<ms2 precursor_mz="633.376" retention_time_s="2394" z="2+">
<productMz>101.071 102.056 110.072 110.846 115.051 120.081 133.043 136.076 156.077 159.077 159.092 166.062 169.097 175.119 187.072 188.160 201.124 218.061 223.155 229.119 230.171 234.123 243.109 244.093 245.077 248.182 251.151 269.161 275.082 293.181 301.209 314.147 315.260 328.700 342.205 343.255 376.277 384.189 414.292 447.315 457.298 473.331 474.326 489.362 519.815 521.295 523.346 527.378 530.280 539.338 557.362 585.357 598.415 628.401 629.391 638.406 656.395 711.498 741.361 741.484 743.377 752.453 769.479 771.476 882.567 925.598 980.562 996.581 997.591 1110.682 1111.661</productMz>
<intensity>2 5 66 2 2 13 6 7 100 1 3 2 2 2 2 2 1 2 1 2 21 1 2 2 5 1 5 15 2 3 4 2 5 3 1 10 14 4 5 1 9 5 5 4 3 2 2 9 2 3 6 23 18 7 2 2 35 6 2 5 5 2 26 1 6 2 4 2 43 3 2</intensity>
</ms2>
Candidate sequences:
  (tmt)-LNQALLDLH - 0.99
Mods: a TMT 6/10/11-plex tag on the N-terminus | Share of listed intensity explained: 70% | Backbone bonds with an ion: 8 of 8 | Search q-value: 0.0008 | Cleavage: one end was not made by the enzyme
Fragment matches:
y1 +H	156.077
y2 +L	269.161
y3 +D	384.189
b1 +(tmt)-L	343.255
b2 +N	457.298
b3 +Q	585.357
b4 +A	656.395
b5 +L	769.479
b6 +L	882.567
b7 +D	997.591
b8 +L	1110.682
y2-H2O	251.151
b5-NH3	752.453
b7-NH3	980.562
a1	315.260
a3	557.362
a4	628.401
a5	741.484
int LD-CO	201.124
int LD	229.119
int NQ	243.109
int NQA	314.147
int LLD	342.205
Q immonium	101.071
H immonium	110.072
whole tag	230.171

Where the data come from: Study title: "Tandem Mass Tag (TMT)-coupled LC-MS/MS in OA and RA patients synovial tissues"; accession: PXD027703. Species: Homo sapiens. Sample details: run type: fraction series; material: synovial tissue; mixed groups: rheumatoid arthritis pools and osteoarthritis pools; extract: high pH reversed-phase peptide fraction. Protein cleavage by trypsin. For these measurements the instrument was Q Exactive and fragmentation was done by HCD.